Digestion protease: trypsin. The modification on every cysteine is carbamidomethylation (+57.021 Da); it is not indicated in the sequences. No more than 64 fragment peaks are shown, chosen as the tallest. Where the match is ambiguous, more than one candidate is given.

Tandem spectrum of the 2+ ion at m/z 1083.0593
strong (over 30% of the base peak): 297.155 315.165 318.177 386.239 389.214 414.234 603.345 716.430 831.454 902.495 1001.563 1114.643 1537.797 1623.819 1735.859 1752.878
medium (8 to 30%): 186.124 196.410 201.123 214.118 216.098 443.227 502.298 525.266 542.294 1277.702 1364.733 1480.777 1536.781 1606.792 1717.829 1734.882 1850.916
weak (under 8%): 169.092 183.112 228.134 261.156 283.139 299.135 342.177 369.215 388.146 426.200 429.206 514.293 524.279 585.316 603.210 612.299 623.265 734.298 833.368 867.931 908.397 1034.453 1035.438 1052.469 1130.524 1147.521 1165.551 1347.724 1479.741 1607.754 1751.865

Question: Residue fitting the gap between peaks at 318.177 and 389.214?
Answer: The residue matching the gap of 71.037 is alanine (A), residue mass 71.037.

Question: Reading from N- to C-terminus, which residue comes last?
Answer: The residue is lysine (K).

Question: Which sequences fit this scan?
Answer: VTNVQSGDSYLVADLTLAGNK
Confidence: almost certain

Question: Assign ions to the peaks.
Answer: 261.156 -> y2, 318.177 -> y3, 389.214 -> y4, 502.298 -> y5, 603.345 -> y6, 716.430 -> y7, 831.454 -> y8, 902.495 -> y9, 1001.563 -> y10, 1114.643 -> y11, 1277.702 -> y12, 1364.733 -> y13, 1536.781 -> y15, 1623.819 -> y16, 1751.865 -> y17, 201.123 -> b2, 315.165 -> b3, 414.234 -> b4, 542.294 -> b5, 1347.724 -> y13-NH3, 1606.792 -> y16-NH3, 867.931 -> y17-NH3^2, 183.112 -> b2-H2O, 297.155 -> b3-H2O, 524.279 -> b5-H2O, 525.266 -> b5-NH3, 612.299 -> b6-NH3, 1034.453 -> b10-NH3, 1147.521 -> b11-NH3, 386.239 -> a4, 514.293 -> a5, 186.124 -> int. NV-CO, 214.118 -> int. NV, 216.098 -> int. TN, 228.134 -> int. VQ, 342.177 -> int. NVQ, 388.146 -> int. QSGD, 429.206 -> int. NVQS, 443.227 -> int. TNVQ

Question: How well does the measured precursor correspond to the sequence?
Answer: Using the theoretical m/z of 1083.0579, one obtains an error of +1.3 ppm.